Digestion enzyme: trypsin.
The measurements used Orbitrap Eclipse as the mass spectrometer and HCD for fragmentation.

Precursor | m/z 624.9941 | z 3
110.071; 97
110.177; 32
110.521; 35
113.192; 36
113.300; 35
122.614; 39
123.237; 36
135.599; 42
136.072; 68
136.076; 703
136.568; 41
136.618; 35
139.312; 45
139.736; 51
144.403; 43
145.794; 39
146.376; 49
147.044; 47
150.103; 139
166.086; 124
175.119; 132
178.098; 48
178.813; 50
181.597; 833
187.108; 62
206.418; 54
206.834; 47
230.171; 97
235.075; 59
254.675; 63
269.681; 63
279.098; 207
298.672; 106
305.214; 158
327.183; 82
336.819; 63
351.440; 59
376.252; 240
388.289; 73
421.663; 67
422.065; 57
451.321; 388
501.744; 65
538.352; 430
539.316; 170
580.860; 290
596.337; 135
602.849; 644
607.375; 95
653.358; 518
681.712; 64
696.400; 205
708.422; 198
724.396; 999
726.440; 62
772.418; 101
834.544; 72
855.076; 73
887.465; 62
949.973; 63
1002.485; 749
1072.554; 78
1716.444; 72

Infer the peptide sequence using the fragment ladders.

Precursor m/z 624.9941, charge 3+, neutral mass 1871.960 Da.

y series | from C-terminus | start H2O + H+ (19.018):
y1 451.321: +432.303 = K(+304.21)
y2 538.352: +87.031 = S
y4 772.418: +234.066 = maybe M(+15.99) + S; order not shown
Step from the final y ion to the whole peptide (MH+): 1100.55 = a gap of unknown composition

b ions: N-terminus first, starting mass one proton (1.007):
b1 376.252: +375.245 = A with the terminal +304.21
b2 539.316: +163.064 = Y
b3 596.337: +57.021 = G
b4 653.358: +57.021 = G
b5 724.396: +71.038 = A
b6 887.465: +163.069 = Y
b7 1002.485: +115.020 = D

From b 1002.485, y 772.418 and the neutral mass: 99.07 = V

Result: [+304.2071]-AYGGAYDV<gap 234.066>SK[+304.2071], incomplete where a mass is shown.

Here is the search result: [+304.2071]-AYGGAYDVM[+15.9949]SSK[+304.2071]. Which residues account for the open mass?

M[+15.9949]S accounts for the 234.066 gap (calc. 234.067).
The peptide's calculated mass is 1871.958 Da.

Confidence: high
Ion assignments:
mz,ion
724.40,b5
1002.49,b7
136.08,immonium Y
653.36,b4
538.35,y2
451.32,y1
376.25,b1
279.10,internal YD
696.40,a5
708.42,y4-CH4SO
539.32,b2
305.21,intact tag
596.34,b3
772.42,y4
607.38,y3-H2O
269.68,y2²⁺
887.47,b6
235.08,internal M[+15.9949]S